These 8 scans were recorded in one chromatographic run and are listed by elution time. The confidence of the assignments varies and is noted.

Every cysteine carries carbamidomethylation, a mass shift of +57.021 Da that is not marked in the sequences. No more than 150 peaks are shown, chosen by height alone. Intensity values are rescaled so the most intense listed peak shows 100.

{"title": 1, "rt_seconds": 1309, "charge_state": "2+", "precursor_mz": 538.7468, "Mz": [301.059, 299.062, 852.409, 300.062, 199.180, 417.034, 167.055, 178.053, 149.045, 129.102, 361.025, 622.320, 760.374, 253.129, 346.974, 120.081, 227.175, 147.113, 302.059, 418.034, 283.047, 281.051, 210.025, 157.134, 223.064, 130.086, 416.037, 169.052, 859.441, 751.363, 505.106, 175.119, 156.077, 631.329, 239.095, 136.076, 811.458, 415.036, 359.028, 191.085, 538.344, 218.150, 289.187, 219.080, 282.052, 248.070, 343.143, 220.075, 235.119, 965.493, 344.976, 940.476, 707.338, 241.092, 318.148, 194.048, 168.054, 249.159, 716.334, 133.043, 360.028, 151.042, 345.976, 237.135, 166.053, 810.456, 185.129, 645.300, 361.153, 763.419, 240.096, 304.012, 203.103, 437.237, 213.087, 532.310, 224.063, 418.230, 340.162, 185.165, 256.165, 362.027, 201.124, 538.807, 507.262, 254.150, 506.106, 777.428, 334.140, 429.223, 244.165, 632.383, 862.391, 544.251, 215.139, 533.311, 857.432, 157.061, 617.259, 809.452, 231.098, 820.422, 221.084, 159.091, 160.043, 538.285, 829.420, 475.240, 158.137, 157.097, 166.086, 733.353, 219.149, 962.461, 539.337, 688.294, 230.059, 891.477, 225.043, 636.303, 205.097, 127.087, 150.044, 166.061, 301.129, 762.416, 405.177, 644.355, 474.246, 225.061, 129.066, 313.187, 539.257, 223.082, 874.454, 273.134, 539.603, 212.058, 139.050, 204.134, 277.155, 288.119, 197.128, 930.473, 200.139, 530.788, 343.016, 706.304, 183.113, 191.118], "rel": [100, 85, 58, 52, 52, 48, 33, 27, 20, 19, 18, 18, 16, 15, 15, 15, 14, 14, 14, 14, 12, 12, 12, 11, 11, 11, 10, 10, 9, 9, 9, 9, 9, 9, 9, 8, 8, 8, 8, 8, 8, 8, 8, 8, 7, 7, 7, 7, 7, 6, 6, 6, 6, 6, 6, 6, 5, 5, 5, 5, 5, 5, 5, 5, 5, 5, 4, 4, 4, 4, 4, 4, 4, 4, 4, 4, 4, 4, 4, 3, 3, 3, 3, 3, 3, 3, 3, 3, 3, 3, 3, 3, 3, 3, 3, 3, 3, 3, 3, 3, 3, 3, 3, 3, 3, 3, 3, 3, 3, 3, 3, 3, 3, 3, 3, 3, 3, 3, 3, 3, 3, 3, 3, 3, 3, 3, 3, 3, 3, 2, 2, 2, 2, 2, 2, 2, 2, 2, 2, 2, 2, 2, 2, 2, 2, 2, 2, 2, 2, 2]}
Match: CSLATGFSPH (0.85)
Mods: only the fixed ones
Formula: C46H69N13O15S
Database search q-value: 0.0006
Source protein: WD repeat and FYVE domain-containing protein 1 (WDFY1, Q8IWB7)
Residues: 401-410
Neutral mass: 1075.479 Da
Fragment matches:
y1 156.08
y2 253.13
y3 340.16
y5 544.25
y6 645.30
y7 716.33
y8 829.42
b2 248.07
b3 361.15
y2-18 235.12
b2-18 230.06
b3-18 343.14
a1 133.04
a2 220.08
F immonium 120.08

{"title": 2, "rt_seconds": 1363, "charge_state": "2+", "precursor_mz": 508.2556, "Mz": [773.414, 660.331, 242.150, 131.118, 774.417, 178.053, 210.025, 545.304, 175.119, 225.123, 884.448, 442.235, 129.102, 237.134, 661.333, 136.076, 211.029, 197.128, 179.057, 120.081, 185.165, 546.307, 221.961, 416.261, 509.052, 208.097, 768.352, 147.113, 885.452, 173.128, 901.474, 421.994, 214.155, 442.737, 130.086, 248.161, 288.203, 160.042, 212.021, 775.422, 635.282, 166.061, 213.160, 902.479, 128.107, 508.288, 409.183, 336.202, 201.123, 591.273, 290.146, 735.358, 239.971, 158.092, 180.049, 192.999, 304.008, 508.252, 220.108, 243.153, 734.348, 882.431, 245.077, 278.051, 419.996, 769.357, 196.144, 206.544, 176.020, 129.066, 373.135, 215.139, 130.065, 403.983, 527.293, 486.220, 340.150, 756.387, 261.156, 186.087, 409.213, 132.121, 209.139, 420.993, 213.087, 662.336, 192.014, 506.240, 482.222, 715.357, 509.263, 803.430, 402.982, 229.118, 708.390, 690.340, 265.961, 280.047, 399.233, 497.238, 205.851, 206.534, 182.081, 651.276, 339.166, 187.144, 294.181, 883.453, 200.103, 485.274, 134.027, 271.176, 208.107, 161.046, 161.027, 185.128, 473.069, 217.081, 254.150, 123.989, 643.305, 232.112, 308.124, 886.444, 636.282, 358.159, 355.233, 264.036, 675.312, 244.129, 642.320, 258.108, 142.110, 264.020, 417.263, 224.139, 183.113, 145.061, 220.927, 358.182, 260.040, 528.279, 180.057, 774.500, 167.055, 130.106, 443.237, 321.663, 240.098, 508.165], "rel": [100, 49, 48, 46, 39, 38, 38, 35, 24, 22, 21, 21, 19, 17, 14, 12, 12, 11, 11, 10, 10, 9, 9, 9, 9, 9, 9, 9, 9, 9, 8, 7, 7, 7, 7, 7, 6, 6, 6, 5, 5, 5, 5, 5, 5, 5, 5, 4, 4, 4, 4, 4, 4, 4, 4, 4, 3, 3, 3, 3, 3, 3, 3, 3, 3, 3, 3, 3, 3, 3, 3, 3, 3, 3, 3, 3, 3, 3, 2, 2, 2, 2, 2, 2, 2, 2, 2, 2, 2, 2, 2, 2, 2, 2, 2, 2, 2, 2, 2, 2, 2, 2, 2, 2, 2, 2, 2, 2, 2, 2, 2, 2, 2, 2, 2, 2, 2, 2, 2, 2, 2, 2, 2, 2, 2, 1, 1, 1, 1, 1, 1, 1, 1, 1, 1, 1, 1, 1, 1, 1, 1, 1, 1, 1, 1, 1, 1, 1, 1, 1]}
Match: AFDHEQLR (0.15); else SGYLLPDTK and a sodium ion in place of a proton (+21.982 Da), position not fixed by the fragments (0.15)
Different peptides fit this precursor.
Neutral mass: 1014.497 Da
Fragment matches (best match):
y1 175.12
y2 288.20
y3 416.26
y4 545.30
y1-17 158.09
y2-17 271.18
y3-17 399.23
y4-18 527.29
y4-17 528.28
precursor^2 508.25
F immonium 120.08
y3 isotope 417.26
y4 isotope 546.31

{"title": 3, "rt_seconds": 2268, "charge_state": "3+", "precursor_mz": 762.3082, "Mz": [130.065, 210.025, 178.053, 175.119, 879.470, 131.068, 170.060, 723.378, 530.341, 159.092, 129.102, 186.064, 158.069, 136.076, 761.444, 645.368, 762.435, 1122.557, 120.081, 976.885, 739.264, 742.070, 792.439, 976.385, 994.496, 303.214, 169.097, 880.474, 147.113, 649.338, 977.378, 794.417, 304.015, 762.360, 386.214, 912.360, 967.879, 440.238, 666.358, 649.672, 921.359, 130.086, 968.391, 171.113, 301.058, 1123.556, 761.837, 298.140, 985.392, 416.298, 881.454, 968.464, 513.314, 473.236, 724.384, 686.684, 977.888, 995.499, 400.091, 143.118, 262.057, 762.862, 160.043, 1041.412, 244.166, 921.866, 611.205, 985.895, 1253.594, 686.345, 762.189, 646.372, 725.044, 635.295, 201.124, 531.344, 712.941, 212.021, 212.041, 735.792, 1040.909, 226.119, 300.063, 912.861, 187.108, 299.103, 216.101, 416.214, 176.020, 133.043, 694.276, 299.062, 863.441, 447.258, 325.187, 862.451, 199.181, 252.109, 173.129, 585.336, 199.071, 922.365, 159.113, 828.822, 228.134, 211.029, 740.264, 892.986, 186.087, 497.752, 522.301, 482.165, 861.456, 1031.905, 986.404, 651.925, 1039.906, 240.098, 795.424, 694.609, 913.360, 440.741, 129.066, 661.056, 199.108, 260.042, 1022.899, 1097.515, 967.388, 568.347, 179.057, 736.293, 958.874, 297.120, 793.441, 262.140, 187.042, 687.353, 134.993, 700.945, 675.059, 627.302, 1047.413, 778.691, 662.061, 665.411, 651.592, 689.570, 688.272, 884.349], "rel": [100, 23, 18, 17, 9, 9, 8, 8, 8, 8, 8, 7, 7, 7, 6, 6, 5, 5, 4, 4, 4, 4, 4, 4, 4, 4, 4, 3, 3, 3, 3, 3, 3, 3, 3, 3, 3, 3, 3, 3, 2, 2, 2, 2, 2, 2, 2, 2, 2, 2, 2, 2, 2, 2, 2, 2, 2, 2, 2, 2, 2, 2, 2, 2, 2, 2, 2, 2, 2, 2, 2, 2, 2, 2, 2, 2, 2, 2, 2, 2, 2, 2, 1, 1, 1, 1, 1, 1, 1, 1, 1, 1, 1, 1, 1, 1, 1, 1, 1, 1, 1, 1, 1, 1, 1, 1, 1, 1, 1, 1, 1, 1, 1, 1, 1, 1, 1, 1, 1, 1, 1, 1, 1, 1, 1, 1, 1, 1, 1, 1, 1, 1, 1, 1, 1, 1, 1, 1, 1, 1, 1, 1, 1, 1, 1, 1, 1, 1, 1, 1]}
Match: WEQGQADYM[Oxidation]GADSFDNIKR and a calcium ion in place of two protons (+37.947 Da), position not fixed by the fragments (0.90)
Source protein: Glycogenin-1 (GYG1, P46976)
Residues: 325-343
Neutral mass: 2283.903 Da
Fragment matches:
y1 175.12
y2 303.21
y3 416.30
y4 530.34
y5 645.37
y6 792.44
y7 879.47
y7^2 440.24
y8 994.50
y8^2 497.75
y10 1122.56
y11^2 635.30
y4-17 513.31
y7-18 861.46
y15-17^2 884.35
F immonium 120.08
Y immonium 136.08
W immonium 159.09
y7^2 isotope 440.74
y4 isotope 531.34
y5 isotope 646.37
y6 isotope 793.44
y7 isotope 880.47
y8 isotope 995.50
y10 isotope 1123.56

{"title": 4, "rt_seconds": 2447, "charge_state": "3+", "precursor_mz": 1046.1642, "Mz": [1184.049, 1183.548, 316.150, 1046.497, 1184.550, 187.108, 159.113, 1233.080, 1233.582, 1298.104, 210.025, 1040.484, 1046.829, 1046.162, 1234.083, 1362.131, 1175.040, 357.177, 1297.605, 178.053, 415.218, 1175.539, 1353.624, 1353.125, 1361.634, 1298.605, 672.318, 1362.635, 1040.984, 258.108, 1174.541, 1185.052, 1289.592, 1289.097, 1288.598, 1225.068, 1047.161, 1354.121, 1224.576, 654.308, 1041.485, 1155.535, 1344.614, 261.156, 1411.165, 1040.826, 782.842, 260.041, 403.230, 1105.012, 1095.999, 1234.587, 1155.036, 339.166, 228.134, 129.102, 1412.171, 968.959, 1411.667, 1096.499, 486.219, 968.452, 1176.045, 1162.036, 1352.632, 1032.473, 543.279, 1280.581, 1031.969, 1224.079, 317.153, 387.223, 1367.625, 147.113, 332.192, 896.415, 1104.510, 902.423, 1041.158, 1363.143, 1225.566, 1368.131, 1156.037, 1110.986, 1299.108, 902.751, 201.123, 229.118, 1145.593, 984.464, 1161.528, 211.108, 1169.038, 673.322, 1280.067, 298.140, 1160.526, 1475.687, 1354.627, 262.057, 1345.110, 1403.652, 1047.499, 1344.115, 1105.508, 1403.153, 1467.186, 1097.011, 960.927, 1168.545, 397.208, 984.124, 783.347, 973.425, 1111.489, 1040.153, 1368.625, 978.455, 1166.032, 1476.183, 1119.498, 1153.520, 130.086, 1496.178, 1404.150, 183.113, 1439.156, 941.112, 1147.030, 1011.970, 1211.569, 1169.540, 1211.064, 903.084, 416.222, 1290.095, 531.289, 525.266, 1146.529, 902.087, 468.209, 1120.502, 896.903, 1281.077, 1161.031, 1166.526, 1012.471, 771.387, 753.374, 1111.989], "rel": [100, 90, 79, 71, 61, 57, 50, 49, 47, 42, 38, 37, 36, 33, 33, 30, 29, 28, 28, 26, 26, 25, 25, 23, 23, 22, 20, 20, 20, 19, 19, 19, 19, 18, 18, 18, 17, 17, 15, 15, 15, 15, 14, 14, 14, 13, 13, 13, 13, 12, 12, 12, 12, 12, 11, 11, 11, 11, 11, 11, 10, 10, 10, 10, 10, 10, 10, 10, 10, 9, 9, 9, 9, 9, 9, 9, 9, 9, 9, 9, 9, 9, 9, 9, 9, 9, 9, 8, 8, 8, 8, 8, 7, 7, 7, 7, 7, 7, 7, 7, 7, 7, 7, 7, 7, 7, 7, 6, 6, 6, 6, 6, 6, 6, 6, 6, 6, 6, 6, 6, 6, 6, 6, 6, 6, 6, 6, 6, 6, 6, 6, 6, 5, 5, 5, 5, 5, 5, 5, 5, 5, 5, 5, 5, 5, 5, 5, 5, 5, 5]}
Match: SVEVQEVGTQGSPVEVQEAGTQQSLQAANK and a calcium ion in place of two protons (+37.947 Da), position not fixed by the fragments (0.90)
Source protein: KH domain-containing protein 3 (KHDC3L, Q587J8)
Residues: 159-188
Neutral mass: 3135.471 Da
Fragment matches:
y1 147.11
y2 261.16
y3 332.19
y4 403.23
y5 531.29
y11 1145.59
y18^2 968.45
y19^2 1011.97
y20^2 1040.48
y21^2 1104.51
y22^2 1155.04
y23^2 1183.55
y24^2 1233.08
y25^2 1297.61
y26^2 1361.63
y27^2 1411.17
y27^3 941.11
y28^2 1475.69
y28^3 984.12
b2 187.11
b3 316.15
b4 415.22
b5 543.28
b6 672.32
b7 771.39
y1-18 129.10
y1-17 130.09
y20-17^2 1031.97
y21-17^2 1096.00
y23-18^2 1174.54
y24-18^2 1224.08
y25-18^2 1288.60
y26-18^2 1352.63
y26-17^2 1353.13
y28-17^2 1467.19
b3-18 298.14
b4-18 397.21
b5-18 525.27
b6-18 654.31
b7-18 753.37
a2 159.11
a4 387.22
precursor-18^3 1040.15
precursor^3 1046.16
internal-SL-18 183.11
internal-SL 201.12
internal-VE-18 211.11
internal-VQ 228.13
internal-VE 229.12
internal-QE 258.11
internal-EVQ-18 339.17
internal-EVQ 357.18
internal-EVQE 486.22
b3 isotope 317.15
b4 isotope 416.22
b6 isotope 673.32
y18^2 isotope 968.96
y28^3 isotope 984.46
y19^2 isotope 1012.47
y20-17^2 isotope 1032.47
y20^2 isotope 1040.98
y20^2 2nd isotope 1041.49
precursor^3 isotope 1046.50
precursor^3 2nd isotope 1046.83
precursor^3 3rd isotope 1047.16
y21-17^2 isotope 1096.50
y21^2 isotope 1105.01
y21^2 2nd isotope 1105.51
y22^2 isotope 1155.54
y22^2 2nd isotope 1156.04
y23-18^2 isotope 1175.04
y23-18^2 2nd isotope 1175.54
y23-18^2 3rd isotope 1176.05
y23^2 isotope 1184.05
y23^2 2nd isotope 1184.55
y23^2 3rd isotope 1185.05
y24-18^2 isotope 1224.58
y24-18^2 2nd isotope 1225.07
y24-18^2 3rd isotope 1225.57
y24^2 isotope 1233.58
y24^2 2nd isotope 1234.08
y24^2 3rd isotope 1234.59
y25-18^2 isotope 1289.10
y25-18^2 2nd isotope 1289.59
y25-18^2 3rd isotope 1290.10
y25^2 isotope 1298.10
y25^2 2nd isotope 1298.61
y25^2 3rd isotope 1299.11
y26-17^2 isotope 1353.62
y26-17^2 2nd isotope 1354.12
y26-17^2 3rd isotope 1354.63
y26^2 isotope 1362.13
y26^2 2nd isotope 1362.64
y26^2 3rd isotope 1363.14
y27^2 isotope 1411.67
y27^2 2nd isotope 1412.17
y28^2 isotope 1476.18

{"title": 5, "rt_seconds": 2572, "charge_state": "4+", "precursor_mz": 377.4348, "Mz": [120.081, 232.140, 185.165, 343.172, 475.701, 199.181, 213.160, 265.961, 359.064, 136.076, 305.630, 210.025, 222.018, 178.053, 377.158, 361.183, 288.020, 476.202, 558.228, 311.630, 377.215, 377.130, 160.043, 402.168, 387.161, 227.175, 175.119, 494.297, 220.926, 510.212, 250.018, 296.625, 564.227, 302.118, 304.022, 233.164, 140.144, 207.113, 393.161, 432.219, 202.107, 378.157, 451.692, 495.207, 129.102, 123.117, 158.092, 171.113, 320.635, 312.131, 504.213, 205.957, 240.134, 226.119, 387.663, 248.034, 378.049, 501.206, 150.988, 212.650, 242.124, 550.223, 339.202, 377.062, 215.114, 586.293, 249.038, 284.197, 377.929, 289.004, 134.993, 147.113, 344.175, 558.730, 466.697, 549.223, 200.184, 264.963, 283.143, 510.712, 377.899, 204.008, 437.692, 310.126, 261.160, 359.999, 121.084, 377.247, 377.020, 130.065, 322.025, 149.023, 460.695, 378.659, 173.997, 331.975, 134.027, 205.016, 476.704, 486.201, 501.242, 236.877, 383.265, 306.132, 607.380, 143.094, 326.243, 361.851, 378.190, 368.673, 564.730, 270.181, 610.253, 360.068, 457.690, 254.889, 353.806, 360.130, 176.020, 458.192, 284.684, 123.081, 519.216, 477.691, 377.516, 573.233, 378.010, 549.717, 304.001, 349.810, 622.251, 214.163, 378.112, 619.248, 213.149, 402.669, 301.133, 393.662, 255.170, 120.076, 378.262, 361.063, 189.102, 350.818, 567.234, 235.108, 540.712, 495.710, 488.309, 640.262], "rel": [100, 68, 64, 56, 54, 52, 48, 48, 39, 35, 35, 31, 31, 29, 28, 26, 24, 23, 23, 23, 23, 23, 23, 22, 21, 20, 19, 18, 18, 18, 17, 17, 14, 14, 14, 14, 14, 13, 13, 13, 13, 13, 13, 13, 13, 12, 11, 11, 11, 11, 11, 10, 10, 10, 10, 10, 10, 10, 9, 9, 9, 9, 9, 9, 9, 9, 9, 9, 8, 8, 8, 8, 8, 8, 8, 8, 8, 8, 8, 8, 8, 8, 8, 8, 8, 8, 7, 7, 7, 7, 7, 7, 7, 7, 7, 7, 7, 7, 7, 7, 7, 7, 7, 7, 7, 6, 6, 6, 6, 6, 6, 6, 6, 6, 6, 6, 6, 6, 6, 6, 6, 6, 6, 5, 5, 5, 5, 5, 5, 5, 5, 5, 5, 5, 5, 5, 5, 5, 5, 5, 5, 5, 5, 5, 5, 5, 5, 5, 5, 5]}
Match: unassigned
Neutral mass: 1505.710 Da

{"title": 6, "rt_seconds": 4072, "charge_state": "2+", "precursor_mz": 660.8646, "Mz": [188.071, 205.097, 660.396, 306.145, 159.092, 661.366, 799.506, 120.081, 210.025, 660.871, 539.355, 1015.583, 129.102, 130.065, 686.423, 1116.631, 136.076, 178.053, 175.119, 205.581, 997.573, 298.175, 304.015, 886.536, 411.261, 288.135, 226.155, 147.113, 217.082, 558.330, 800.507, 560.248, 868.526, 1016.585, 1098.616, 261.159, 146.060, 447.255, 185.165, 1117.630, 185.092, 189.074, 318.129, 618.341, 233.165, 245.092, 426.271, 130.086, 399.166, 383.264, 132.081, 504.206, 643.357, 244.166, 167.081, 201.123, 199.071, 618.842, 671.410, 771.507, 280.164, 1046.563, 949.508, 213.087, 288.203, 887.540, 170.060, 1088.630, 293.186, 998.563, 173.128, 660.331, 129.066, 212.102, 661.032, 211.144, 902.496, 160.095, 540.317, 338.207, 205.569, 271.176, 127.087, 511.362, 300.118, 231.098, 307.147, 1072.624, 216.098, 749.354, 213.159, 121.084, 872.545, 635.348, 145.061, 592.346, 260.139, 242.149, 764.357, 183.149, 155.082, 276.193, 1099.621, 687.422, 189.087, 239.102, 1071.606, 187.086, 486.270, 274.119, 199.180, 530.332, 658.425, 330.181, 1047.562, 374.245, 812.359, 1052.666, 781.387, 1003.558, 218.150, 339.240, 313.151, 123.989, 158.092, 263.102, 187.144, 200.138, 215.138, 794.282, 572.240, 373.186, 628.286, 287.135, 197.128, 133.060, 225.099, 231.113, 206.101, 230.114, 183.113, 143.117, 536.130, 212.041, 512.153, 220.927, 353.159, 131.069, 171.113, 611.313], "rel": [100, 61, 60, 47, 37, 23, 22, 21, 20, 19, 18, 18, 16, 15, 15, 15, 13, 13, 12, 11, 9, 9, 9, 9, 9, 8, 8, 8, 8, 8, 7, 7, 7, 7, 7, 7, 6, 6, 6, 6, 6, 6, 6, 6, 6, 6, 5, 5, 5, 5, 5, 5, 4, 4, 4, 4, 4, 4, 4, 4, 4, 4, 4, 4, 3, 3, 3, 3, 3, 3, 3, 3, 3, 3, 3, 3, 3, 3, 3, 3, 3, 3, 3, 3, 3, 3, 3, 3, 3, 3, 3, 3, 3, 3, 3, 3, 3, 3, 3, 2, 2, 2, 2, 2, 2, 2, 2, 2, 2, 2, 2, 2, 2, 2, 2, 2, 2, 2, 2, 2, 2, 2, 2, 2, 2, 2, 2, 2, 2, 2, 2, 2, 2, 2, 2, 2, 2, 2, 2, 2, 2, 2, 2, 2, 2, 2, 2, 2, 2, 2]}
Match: KPSLIFLSETW (0.99)
Mods: none
Formula: C64H97N13O17
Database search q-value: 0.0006
Source protein: NACHT, LRR and PYD domains-containing protein 11 (NLRP11, P59045)
Residues: 973-983
Neutral mass: 1319.715 Da
Fragment matches:
y1 205.10
y2 306.15
b2 226.16
b4 426.27
b5 539.36
b6 686.42
b7 799.51
b8 886.54
b9 1015.58
b10 1116.63
y1-18 187.09
y2-18 288.14
y4-18 504.21
y6-18 764.36
b8-18 868.53
b9-18 997.57
b9-17 998.56
b10-18 1098.62
a5 511.36
a6 658.43
a7 771.51
a10 1088.63
internal-PSL-18 280.16
internal-PSL 298.18
internal-SET-18 300.12
internal-SET 318.13
internal-LIF 374.25
internal-PSLI 411.26
internal-PSLIF 558.33
internal-PSLIFL 671.41
F immonium 120.08
W immonium 159.09
F immonium isotope 121.08
W immonium isotope 160.10
y1 isotope 206.10
y2 isotope 307.15
b6 isotope 687.42
b7 isotope 800.51
b8 isotope 887.54
b9 isotope 1016.59
b10-18 isotope 1099.62
b10 isotope 1117.63

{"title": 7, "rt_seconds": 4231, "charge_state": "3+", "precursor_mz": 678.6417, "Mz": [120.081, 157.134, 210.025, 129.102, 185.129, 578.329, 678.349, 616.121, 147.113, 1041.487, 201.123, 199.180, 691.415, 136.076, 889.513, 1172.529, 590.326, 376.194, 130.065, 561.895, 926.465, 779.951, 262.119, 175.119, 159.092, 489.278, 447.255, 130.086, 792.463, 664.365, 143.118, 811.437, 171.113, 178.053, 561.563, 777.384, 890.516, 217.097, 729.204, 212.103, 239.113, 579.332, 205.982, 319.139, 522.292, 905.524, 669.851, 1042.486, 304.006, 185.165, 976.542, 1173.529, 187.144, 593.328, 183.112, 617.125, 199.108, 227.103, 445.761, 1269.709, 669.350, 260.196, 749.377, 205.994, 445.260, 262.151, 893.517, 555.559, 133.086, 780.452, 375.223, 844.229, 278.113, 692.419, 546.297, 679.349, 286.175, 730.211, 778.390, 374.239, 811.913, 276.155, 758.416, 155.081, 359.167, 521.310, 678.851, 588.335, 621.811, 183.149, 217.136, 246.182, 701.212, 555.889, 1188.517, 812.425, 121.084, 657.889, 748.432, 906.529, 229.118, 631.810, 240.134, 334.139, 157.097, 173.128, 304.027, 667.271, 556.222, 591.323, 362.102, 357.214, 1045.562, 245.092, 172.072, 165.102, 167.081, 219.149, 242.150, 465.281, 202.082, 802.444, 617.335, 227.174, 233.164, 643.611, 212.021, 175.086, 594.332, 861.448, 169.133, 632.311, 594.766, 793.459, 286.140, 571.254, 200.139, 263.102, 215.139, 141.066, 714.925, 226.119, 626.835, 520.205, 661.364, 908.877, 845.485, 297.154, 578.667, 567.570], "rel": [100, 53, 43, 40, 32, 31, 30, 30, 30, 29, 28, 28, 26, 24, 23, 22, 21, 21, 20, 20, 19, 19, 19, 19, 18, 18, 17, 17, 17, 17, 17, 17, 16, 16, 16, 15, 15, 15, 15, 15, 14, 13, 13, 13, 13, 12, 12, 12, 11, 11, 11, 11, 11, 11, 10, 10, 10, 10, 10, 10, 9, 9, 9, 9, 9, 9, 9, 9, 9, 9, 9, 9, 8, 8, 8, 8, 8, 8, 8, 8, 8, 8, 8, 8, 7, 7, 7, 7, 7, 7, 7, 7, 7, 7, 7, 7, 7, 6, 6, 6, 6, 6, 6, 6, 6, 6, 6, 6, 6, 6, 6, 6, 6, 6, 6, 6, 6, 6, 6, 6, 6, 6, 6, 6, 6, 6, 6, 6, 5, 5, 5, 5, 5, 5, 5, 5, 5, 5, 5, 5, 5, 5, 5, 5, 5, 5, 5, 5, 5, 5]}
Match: FNGEDIDTISPTLGFNIK + an iron(III) ion in place of three protons (+52.911 Da) (site open) (0.90)
Source protein: ADP-ribosylation factor-like protein 2 (ARL2, P36404)
Residues: 36-53
Neutral mass: 2032.903 Da
Fragment matches:
y1 147.11
y2 260.20
y3 374.24
y4 521.31
y5 578.33
y6 691.42
y7 792.46
y8 889.51
y8^2 445.26
y9 976.54
b2 262.12
b3 319.14
b5 616.12
b6 729.20
b7 844.23
y1-18 129.10
y1-17 130.09
y3-17 357.21
b2-17 245.09
a6 701.21
internal-SPT 286.14
F immonium 120.08
F immonium isotope 121.08
y8^2 isotope 445.76
y5 isotope 579.33
b5 isotope 617.13
y6 isotope 692.42
b6 isotope 730.21
y8 isotope 890.52

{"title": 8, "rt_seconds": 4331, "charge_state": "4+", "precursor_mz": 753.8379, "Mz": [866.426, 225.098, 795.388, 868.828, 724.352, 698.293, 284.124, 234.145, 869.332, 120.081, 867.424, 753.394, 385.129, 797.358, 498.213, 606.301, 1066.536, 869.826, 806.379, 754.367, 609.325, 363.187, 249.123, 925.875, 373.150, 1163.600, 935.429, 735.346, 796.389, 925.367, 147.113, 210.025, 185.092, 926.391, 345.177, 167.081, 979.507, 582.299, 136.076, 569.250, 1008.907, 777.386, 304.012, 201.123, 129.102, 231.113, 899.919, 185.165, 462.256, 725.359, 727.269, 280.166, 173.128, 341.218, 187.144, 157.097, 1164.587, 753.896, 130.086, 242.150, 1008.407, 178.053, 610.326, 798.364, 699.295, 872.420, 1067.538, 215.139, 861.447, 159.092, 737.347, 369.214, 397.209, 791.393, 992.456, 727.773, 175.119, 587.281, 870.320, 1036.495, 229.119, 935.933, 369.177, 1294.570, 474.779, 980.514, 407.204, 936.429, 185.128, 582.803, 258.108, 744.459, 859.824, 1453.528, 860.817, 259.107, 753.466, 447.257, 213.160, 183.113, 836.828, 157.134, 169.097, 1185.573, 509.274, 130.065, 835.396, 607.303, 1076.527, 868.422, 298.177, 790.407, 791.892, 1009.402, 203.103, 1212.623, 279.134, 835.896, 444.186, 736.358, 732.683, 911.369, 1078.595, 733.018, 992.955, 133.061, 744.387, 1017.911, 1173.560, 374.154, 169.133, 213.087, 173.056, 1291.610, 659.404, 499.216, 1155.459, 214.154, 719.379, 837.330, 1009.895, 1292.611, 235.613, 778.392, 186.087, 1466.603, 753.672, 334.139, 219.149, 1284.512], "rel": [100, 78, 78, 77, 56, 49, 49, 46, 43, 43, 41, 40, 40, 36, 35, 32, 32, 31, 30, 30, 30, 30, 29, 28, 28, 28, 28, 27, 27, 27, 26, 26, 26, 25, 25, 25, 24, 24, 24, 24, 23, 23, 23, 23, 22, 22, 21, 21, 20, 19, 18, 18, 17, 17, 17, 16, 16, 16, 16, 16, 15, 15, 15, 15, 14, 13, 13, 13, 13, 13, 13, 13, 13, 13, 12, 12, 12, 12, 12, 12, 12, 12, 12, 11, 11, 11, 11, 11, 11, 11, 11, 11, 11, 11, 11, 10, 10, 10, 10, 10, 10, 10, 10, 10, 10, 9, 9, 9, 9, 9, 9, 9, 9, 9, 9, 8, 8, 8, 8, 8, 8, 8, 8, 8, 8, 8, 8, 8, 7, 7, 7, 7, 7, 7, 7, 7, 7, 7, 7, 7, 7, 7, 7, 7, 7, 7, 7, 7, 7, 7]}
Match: SHCIAEVENDEM[Oxidation]PADLPSLAADFVESK, carrying a sodium ion in place of a proton (+21.982 Da) at an undetermined site (0.90)
Source protein: Albumin (ALB, P02768)
Residues: 311-337
Neutral mass: 3011.322 Da
Fragment matches:
y1 147.11
y2 234.15
y3 363.19
y4 462.26
y5 609.33
y6 724.35
y7 795.39
y8 866.43
y9 979.51
y10 1066.54
y11 1163.60
y11^2 582.30
y15^2 791.39
b2 225.10
b3 385.13
b4 498.21
b5 569.25
b6 698.29
b7 797.36
b11 1284.51
b15^2 868.83
b16^2 925.37
y1-18 129.10
y1-17 130.09
y3-18 345.18
b15-18^2 859.82
b18-18^2 1008.41
b18-17^2 1008.91
internal-PS-28 157.10
internal-IA-28 157.13
internal-PS-18 167.08
internal-PA 169.10
internal-SL-28 173.13
internal-SL-18 183.11
internal-PS 185.09
internal-IA 185.13
internal-SL 201.12
internal-EV 229.12
internal-AAD 258.11
internal-LPS-18 280.17
internal-LPS 298.18
internal-ADF 334.14
internal-PSLA 369.21
F immonium 120.08
b4 isotope 499.22
y11^2 isotope 582.80
y5 isotope 610.33
b6 isotope 699.30
y6 isotope 725.36
y15^2 isotope 791.89
y7 isotope 796.39
b7 isotope 798.36
y8 isotope 867.42
y8 2nd isotope 868.42
b15^2 isotope 869.33
b16^2 isotope 925.88
y9 isotope 980.51
b18-17^2 isotope 1009.40
b18-17^2 2nd isotope 1009.90
y10 isotope 1067.54

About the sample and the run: Sample organism: Homo sapiens. Conditions of this sample: material: oocyte (single cell); time: germinal vesicle stage; treatment: none (immature). Peptides were produced with trypsin as the protease. Tandem mass spectra were obtained on Q Exactive HF by means of HCD fragmentation.